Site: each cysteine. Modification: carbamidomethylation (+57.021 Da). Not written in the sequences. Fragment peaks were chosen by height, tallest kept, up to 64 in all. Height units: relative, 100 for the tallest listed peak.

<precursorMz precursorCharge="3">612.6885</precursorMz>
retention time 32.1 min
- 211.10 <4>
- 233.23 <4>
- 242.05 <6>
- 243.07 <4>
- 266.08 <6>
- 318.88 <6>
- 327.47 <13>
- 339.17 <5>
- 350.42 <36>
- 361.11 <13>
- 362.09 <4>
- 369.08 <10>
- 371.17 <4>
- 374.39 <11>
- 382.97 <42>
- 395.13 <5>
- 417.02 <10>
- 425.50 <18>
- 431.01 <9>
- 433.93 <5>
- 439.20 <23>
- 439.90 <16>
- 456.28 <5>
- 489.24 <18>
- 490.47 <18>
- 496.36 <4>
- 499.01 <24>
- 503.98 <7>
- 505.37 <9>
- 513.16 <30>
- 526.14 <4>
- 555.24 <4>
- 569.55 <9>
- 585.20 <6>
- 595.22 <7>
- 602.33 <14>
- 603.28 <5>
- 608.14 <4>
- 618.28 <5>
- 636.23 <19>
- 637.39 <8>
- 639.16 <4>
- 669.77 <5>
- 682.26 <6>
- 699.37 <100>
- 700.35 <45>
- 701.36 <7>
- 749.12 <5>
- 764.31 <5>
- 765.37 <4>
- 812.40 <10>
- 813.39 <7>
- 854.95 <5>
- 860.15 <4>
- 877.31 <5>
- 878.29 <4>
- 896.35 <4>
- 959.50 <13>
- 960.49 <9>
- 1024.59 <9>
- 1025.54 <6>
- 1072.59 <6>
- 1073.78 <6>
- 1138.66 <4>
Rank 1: KLEQHQLFIPLKGER
P(correct): 99%
Modified residues: none; Precursor error: +1.0 ppm; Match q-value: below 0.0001; From protein: UDP-N-acetylmuramoyl-tripeptide--D-alanyl-D-alanine ligase (murF, P96613); Position in protein: 36-50; Organism: Bacillus subtilis; Measured neutral mass: 1835.044 Da; Order taken from the database: K1-L2, Q4-H5, G13-R15
Peak assignments: 699.37 = y6 | 700.35 = y6 isotope | 382.97 = b6^2 | 350.42 = y6^2 | 513.16 = b8^2 | 439.20 = b7^2 | 636.23 = b5 | 489.24 = y4 | 602.33 = y5 | 959.50 = y8 | 361.11 = y3 | 812.40 = y7 | 1024.59 = b8 | 960.49 = y8 isotope | 569.55 = b9^2 | 637.39 = b5 isotope | 242.05 = b2 | 1072.59 = y9 | 1025.54 = b8 isotope | 764.31 = b6 | 877.31 = b7 | 603.28 = y5 isotope | 371.17 = b3 | 362.09 = y3 isotope

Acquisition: The sample analysed here came from Bacillus subtilis subsp. subtilis NCIB 3610 = ATCC 6051 = DSM 10. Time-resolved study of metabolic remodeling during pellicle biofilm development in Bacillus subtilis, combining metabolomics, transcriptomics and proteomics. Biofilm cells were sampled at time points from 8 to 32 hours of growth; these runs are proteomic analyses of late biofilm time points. Sample details: strain: NCIB 3610; material: pellicle biofilm cells; time: 28 h. Cleaved with trypsin. These are HCD spectra. The fragment scans are low resolution (about ±0.5 m/z).